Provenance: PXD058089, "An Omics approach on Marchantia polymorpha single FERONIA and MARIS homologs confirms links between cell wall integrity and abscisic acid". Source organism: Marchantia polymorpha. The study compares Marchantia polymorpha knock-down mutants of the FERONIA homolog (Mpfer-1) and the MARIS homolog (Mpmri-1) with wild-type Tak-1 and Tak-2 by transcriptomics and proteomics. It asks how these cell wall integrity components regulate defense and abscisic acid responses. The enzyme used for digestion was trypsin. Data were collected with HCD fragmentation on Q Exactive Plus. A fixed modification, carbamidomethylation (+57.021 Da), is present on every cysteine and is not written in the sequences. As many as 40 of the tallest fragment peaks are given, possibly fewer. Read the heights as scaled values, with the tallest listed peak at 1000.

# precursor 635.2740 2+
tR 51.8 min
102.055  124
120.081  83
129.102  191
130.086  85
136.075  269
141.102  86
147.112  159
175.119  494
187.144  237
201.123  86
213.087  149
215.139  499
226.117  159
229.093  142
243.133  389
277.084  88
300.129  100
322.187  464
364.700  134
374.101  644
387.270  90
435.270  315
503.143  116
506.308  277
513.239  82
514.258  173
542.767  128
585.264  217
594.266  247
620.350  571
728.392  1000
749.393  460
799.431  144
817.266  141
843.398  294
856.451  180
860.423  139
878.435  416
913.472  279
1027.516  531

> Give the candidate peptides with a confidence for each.
EDM[Oxidation]EENALFR (prob. 99%)

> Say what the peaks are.
102.055 a1 | 120.081 imm F | 175.119 y1 | 277.084 int M[Oxidation]E | 322.187 y2 | 374.101 b3-H2O | 435.270 y3 | 503.143 b4-H2O | 506.308 y4 | 513.239 y8++ | 620.350 y5 | 749.393 y6 | 817.266 b7-H2O | 860.423 y7-H2O | 878.435 y7
Probable second peptide in the scan: LENGGAPEDVLR, 2+, precursor 635.32. Ions: 243.133 b2 | 387.270 y3 | 728.392 y6 | 799.431 y7 | 856.451 y8 | 913.472 y9 | 1027.516 y10